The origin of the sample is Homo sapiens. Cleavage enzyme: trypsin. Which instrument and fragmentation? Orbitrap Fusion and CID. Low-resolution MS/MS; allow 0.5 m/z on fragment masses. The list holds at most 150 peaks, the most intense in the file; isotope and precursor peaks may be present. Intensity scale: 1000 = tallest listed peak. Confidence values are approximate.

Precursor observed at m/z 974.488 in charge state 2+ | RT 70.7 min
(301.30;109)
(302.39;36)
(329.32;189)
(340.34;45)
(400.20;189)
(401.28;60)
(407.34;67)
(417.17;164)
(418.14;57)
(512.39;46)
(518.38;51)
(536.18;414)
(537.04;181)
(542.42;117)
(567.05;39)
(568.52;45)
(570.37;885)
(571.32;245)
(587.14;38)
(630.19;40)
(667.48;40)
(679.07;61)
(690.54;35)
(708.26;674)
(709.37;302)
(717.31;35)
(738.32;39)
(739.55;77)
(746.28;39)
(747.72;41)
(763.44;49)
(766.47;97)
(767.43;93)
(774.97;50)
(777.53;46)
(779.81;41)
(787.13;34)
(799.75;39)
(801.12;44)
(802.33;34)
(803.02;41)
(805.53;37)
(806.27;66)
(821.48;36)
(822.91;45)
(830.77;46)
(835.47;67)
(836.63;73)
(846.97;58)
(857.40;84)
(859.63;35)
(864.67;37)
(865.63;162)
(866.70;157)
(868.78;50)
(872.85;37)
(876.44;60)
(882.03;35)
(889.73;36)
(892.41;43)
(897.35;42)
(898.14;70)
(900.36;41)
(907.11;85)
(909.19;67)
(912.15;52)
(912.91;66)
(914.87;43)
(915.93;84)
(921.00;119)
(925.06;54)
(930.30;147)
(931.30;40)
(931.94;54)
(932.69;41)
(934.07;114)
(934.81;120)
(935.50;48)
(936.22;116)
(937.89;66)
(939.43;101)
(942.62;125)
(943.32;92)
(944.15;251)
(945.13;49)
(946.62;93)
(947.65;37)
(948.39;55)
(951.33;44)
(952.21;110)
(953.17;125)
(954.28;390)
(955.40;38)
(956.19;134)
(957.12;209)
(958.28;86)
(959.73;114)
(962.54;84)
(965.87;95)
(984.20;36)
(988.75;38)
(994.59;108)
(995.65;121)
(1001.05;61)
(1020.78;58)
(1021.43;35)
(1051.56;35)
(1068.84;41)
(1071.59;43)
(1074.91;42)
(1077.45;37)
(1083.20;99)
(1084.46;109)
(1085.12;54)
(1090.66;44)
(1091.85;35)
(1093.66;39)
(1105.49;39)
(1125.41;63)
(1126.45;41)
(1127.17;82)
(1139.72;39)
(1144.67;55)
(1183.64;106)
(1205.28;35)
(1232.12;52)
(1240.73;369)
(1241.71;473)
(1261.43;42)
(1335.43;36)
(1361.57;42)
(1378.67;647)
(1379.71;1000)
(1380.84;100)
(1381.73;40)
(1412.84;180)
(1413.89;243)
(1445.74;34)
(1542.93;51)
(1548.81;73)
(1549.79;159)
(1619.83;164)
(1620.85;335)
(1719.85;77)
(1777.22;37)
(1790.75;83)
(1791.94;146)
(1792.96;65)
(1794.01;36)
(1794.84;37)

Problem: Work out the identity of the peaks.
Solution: b3 = 570.37, y6 = 708.26, y12 = 1378.67, y4 = 536.18, y8 = 954.28, b9 = 1240.73, y6 isotope = 709.37, b3 isotope = 571.32, b2 = 400.20, b1 = 329.32, y4 isotope = 537.04, b11 = 1412.84, y14 = 1619.83, b6 = 865.63, a3 or y9++ = 542.42, a1 = 301.30, b7 = 994.59, b5 = 766.47, precursor-H2O++ = 965.87, y13 = 1548.81, y3 = 407.34, b2 isotope = 401.28, y4-H2O = 518.38, y12-NH3 = 1361.57, b4 = 667.48, y8 isotope = 955.40

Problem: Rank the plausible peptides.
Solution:
#1 [TMT6plex]-VAK[Acetyl]PVVEMDGDEMTR - 0.99